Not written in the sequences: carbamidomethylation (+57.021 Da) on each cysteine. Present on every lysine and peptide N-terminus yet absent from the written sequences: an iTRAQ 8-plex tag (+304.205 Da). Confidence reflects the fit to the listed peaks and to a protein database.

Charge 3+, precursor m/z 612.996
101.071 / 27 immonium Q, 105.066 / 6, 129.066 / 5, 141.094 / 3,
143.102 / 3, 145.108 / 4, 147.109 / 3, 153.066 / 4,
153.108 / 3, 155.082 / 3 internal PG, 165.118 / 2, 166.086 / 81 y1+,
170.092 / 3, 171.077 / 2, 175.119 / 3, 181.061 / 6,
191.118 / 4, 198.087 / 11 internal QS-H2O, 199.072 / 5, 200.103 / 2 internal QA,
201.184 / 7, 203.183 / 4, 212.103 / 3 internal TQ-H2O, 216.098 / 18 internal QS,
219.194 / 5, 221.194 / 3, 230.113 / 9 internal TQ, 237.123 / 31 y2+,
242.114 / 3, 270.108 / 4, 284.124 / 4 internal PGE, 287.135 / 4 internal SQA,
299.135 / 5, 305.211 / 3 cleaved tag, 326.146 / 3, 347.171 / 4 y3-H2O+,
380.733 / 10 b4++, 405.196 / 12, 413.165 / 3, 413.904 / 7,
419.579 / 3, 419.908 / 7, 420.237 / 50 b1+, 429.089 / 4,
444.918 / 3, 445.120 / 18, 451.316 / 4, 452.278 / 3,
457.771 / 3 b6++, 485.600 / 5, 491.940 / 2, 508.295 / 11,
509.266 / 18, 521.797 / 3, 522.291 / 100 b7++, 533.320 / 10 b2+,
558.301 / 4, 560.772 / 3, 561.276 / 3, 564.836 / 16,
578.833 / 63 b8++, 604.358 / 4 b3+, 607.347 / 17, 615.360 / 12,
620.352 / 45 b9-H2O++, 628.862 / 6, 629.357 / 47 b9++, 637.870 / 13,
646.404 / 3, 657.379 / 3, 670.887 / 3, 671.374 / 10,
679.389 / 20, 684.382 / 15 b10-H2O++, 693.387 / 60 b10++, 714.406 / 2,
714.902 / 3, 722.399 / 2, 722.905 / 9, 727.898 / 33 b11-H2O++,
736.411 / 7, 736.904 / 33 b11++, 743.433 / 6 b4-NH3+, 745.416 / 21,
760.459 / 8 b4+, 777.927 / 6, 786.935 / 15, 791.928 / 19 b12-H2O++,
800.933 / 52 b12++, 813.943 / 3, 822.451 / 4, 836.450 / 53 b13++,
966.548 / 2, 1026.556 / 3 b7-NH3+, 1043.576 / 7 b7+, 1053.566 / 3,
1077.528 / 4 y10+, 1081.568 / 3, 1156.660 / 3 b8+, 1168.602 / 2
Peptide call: DLARPGEITQSQAF (very strong, 99%)
Molecular formula: C73[13C]7H129N22[15N]O26; Calculated mass: 1835.9684 Da; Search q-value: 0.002; Specificity: one end was not made by the enzyme

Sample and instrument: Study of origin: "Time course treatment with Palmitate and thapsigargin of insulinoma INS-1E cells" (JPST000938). Sample species: Rattus rattus. Conditions of this sample: material: INS-1E insulinoma cells; strain: INS-1E. Enzymatic digestion was performed using trypsin. The instrument in this experiment was LTQ Orbitrap Velos; ions were fragmented by HCD.